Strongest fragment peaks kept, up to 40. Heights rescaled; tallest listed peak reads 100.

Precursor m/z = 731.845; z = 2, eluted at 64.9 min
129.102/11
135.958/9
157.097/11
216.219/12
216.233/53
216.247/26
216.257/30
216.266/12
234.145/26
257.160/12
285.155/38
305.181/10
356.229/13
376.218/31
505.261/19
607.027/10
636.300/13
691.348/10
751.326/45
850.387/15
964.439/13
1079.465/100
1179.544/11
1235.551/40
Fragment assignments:
234.145 y2
305.181 y3
376.218 y4
505.261 y5
636.300 y6
751.326 y7
850.387 y8
964.439 y9
1079.465 y10
1235.551 y12
285.155 b4
129.102 y1-H2O
257.160 a4
157.097 internal GV
Ranking:
#1 AGVGVDNVDMEAASK - almost certain
Modified residues: none; Formula: C59H99N17O24S; Bonds covered: 11 of 14; Protein: D-3-phosphoglycerate dehydrogenase (serA, B9L9K8); Measured neutral mass: 1461.675 Da; Order not fixed by the main ion series: A1-V3, S14-K15

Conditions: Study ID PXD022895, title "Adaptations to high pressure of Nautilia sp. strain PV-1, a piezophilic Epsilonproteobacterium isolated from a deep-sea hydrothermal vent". The sample material stems from Nautilia sp. PV-1. Digestion was done with trypsin. The mass spectrometer used for acquisition was Q Exactive HF.